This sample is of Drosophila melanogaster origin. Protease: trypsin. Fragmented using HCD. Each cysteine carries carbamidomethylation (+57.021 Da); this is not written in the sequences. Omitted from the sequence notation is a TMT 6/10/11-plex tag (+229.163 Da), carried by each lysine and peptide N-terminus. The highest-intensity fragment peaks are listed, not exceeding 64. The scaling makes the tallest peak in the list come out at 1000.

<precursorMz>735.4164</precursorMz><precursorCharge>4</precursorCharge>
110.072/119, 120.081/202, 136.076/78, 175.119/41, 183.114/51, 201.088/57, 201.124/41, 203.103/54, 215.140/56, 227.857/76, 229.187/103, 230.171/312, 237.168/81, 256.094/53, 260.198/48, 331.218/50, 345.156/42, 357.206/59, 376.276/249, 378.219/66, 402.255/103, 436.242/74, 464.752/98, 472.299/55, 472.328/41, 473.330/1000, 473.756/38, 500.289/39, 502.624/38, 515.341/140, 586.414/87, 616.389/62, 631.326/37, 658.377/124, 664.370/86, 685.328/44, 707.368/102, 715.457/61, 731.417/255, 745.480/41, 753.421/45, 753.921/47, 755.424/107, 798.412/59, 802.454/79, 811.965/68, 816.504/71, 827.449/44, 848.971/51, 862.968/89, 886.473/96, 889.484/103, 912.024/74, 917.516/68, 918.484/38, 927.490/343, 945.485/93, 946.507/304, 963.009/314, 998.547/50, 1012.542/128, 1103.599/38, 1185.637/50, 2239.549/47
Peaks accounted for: y_2+ 473.330; tag ion 230.171; b_8+ 946.507; b_5+ 731.417; y_1+ 376.276; b_3+ 515.341; y_12++ 755.424; b_2+ 402.255; b_7+ 889.484; y_3+ 586.414; y_2++ 237.168; b_6+ 802.454; y_15++ 912.024; y_5+ 816.504; y_13++ 811.965; b_4+ 616.389; y_4+ 715.457; internal-IT 215.140; internal-TT 203.103; internal-SL-H2O 183.114; b_11-H2O+ 1185.637; b_1+ 331.218; internal-SL 201.124
Putative IDs:
- TAITDASGVASLLTTAEAVVTEIPK with a sodium ion in place of a proton (+21.982 Da); the site is not settled [0.90]
Protein: Heat shock protein 60A (Hsp60A, O02649)
Protein positions: 523-547
Observed mass: 2937.636 Da